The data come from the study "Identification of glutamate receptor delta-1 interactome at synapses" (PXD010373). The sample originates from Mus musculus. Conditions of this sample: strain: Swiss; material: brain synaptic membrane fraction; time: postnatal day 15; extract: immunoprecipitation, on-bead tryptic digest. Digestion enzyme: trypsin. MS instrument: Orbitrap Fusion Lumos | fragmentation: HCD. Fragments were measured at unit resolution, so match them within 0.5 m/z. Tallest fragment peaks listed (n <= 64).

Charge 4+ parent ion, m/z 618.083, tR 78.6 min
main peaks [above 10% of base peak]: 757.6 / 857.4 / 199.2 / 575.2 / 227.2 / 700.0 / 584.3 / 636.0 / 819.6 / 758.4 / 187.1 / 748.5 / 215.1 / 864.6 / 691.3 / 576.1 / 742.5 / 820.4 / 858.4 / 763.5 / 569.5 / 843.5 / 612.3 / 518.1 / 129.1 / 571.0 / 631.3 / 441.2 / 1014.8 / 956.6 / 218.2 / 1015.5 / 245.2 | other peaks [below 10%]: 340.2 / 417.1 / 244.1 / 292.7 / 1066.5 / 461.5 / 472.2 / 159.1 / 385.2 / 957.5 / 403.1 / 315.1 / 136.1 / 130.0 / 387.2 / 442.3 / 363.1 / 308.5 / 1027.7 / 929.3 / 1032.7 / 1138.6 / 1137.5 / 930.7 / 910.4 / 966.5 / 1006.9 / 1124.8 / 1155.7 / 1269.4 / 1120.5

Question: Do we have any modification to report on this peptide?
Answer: No, there is none to report.

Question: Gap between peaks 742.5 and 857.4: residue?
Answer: The gap amounts to 114.9; the matching residue is aspartate (D) at residue mass 115.0.

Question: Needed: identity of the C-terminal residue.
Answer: Lysine, written K.

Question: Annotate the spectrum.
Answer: 129.1 = y1-H2O, 199.2 = a2, 218.2 = y2, 227.2 = b2, 340.2 = b3, 441.2 = b4, 569.5 = y11-H2O^2, 636.0 = y12^2, 700.0 = y13^2, 742.5 = b7, 757.6 = y14^2 or b14^2, 843.5 = y8, 857.4 = b8, 858.4 = b8+i, 864.6 = y16^2, 929.3 = y17^2, 956.6 = y9 or b9, 1014.8 = y19^2, 1027.7 = y10, 1155.7 = y11

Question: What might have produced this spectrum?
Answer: IIITGDEDVDQDQALALAIKEAK, 99%